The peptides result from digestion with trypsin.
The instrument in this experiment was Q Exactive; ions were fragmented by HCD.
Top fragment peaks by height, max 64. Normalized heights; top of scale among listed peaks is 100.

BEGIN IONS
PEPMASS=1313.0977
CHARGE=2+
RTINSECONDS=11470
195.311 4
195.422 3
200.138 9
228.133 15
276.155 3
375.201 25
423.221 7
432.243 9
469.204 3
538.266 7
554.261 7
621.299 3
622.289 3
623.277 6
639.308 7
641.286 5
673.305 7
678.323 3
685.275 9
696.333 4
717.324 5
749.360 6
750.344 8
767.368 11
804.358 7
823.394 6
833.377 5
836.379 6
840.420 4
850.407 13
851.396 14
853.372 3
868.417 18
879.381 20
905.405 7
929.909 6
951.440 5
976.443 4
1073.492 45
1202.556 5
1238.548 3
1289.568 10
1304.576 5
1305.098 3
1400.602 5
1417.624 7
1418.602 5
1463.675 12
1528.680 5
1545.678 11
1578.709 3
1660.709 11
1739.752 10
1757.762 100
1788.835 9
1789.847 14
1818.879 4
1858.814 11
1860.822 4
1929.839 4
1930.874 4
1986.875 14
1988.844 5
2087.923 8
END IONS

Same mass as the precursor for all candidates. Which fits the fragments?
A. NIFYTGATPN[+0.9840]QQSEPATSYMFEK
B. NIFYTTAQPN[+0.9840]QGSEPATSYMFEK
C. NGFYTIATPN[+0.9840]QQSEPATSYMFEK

Answer: A, NIFYTGATPN[+0.9840]QQSEPATSYMFEK. The b and y ions that match come to 26 for A, 16 for B and 21 for C.

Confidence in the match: 0.95
Identified fragments: 1757.762 (y15), 1073.492 (y9), 375.201 (b3), 879.381 (y15²⁺), 868.417 (b8), 228.133 (b2), 1986.875 (y18), 851.396 (b8-NH3), 850.407 (b8-H2O), 1858.814 (y16), 1545.678 (y13), 1660.709 (y14), 767.368 (b7), 1739.752 (y15-H2O), 1289.568 (y11), 200.138 (a2), 685.275 (internal-PN[+0.9840]QQSE), 750.344 (b7-NH3), 2087.923 (y19), 804.358 (y6), 538.266 (b4), 423.221 (y3), 554.261 (y4), 639.308 (b5), 905.405 (y7), 1417.624 (y12), 749.360 (b7-H2O), 929.909 (y16²⁺), 1400.602 (y12-NH3), 717.324 (y5), 1304.576 (precursor-NH3²⁺), 696.333 (b6), 1929.839 (y17), 840.420 (a8), 976.443 (y8), 469.204 (internal-FYTG), 276.155 (y2), 622.289 (b5-NH3), 621.299 (b5-H2O), 678.323 (b6-H2O)